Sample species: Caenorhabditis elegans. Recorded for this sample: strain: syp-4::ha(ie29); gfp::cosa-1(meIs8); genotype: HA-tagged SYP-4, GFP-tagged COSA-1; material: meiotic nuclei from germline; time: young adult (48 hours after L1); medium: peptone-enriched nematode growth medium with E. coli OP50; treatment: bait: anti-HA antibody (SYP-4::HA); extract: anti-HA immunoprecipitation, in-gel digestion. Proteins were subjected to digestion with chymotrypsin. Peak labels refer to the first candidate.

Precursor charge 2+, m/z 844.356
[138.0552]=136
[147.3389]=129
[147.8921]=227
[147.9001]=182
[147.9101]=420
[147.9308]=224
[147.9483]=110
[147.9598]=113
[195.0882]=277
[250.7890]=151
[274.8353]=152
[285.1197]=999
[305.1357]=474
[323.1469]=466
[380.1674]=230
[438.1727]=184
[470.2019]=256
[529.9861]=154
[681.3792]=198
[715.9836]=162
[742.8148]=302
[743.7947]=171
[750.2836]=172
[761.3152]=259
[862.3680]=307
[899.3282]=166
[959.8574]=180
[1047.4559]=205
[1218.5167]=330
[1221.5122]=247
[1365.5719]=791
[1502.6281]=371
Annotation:
m/z 195.09: internal HG
m/z 285.12: y2
m/z 305.14: b3-18
m/z 323.15: b3
m/z 380.17: b4
m/z 470.20: y4
m/z 742.81: y15-18^2
m/z 761.32: y7
m/z 862.37: y8
m/z 1047.46: y10
m/z 1218.52: b13
m/z 1221.51: y12
m/z 1365.57: y14
m/z 1502.63: y15
First choice: GQHGSSSGQTSGFGQHE [0.99]
Mods: none | Chemical formula: C67H98N24O28 | Calculated mass: 1686.6982 Da | Matched intensity: 63% | Backbone bonds with an ion: 9 of 16 | Source protein: Filaggrin-2 (FLG2, Q5D862) | Residues: 707-723 | Organism: Homo sapiens | Stretches of unproven order: G1-Q2, G8-Q9, S11-F13, G14-Q15, H16-E17